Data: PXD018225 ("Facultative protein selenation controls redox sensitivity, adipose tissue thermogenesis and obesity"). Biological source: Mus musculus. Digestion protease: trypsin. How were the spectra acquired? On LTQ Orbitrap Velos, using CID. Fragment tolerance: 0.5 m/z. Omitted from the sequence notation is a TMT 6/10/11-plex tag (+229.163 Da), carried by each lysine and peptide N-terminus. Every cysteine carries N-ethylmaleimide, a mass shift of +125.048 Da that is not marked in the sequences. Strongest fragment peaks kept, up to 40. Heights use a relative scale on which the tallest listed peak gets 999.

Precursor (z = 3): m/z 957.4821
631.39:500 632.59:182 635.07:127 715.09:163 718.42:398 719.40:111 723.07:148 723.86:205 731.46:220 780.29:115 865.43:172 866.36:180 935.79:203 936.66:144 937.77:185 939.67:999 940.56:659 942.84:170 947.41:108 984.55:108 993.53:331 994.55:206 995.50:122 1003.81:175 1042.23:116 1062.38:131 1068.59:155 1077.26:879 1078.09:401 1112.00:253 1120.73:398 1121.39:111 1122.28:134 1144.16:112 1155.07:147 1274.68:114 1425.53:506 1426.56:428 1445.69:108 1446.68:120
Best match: ENCPACSQLPQNIQFSPSAK (90%)
Molecular formula: C119[13C]8H198N30[15N]2O39S2 | Monoisotopic mass: 2869.4144 Da | Intensity explained: 58% | Backbone bonds with an ion: 5 of 19 | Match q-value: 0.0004 | Residues the ladder does not order: E1-L9, P10-I13, P17-K20
Annotation:
b13 2+	939.67
b15 2+	1077.26
b9	1425.53
y4	631.39
b9 isotope	1426.56
b16 2+	1120.73
y5	718.42
y7	993.53
y7 isotope	994.55
y11 2+	723.86
y4 isotope	632.59
b14 2+	1003.81
y6	865.43
y11 isotope	1446.68
b4-H2O or y12 2+	780.29
y5 isotope	719.40
y11	1445.69